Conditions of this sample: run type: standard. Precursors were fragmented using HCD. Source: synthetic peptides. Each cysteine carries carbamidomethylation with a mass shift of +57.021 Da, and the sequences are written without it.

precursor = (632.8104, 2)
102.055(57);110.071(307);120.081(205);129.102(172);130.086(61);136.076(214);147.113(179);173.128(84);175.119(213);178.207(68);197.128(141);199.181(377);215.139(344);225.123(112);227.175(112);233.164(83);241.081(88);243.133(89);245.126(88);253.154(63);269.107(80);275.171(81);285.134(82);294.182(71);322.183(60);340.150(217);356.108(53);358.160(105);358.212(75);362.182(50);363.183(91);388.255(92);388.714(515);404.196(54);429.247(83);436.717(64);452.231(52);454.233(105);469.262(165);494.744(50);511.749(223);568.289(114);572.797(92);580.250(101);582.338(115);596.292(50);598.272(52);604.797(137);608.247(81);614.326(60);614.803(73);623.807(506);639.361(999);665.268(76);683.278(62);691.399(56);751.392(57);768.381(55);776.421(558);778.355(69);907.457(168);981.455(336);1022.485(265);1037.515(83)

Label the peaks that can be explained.
y1 +R (175.119), y2 +F (322.183), y4 +IF (582.338), y5 +G (639.361), y6 +H (776.421), y6^2 (388.714), y7 +M (907.457), y7^2 (454.233), y8 +D (1022.485), y8^2 (511.749), y9^2 +L (568.289), b2 +EL (243.133), b3 +D (358.160), b6 +MHG (683.278), y3-17 (452.231), b2-18 (225.123), b3-18 (340.150), b5-18 (608.247), b6-18 (665.268), b7-18 (778.355), a1 (102.055), a2 (215.139), parent-18^2 (623.807), int MH (269.107), immonium H (110.071), immonium F (120.081)

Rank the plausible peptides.
ELDMHGIFFR
Certainty: firm, 99%
Lower-ranked matches: none in contention

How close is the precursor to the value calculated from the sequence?
Error -0.6 ppm vs. calculated m/z 632.8108.

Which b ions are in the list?
b2, b3 and b6.

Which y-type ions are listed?
y1, y2, y4, y5, y6, y7, y8 and y9.

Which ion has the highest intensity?
That's y5 at m/z 639.361, in other words the last 5 residues (GIFFR), charge 1+.